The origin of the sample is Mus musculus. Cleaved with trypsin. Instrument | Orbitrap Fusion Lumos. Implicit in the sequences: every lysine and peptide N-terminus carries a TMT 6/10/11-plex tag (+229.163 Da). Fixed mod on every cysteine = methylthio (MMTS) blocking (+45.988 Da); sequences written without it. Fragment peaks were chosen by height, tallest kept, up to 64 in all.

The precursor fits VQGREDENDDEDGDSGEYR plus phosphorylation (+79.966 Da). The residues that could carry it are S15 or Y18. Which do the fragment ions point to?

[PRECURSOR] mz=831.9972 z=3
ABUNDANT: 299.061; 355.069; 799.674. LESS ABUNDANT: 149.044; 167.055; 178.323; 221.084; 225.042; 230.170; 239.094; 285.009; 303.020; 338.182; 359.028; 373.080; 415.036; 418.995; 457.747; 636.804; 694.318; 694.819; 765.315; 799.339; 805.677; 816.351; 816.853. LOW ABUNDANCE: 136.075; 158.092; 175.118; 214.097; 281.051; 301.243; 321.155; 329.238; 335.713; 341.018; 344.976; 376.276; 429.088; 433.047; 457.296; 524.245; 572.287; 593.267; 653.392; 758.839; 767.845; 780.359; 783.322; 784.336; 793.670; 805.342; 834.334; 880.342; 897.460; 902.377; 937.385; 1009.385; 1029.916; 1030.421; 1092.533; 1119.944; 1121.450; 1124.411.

Ion evidence (y2 at 338.182 and y4 at 524.245) fits S15, not Y18. Localized to S15: VQGREDENDDEDGDS(+79.97)GEYR.

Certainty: 0.99
Labelled peaks:
136.075	imm Y
158.092	y1-NH3
175.118	y1
230.170	cleaved tag
301.243	a1
321.155	y2-NH3
329.238	b1
335.713	b4++
338.182	y2
457.296	b2
457.747	b6++
524.245	y4
593.267	y5-H3PO4
636.804	b9++
653.392	b4-NH3
694.318	b10++
694.819	b10++ iso1
758.839	b11++
765.315	y7-H3PO4
799.339	precursor-H3PO4+++
799.674	precursor-H3PO4+++ iso1
816.351	b12++
816.853	b12++ iso1
880.342	y8-H3PO4
897.460	b6-NH3
902.377	b14++
1009.385	y9-H3PO4
1029.916	b17-H3PO4++
1030.421	b17-H3PO4++ iso1
1124.411	y10-H3PO4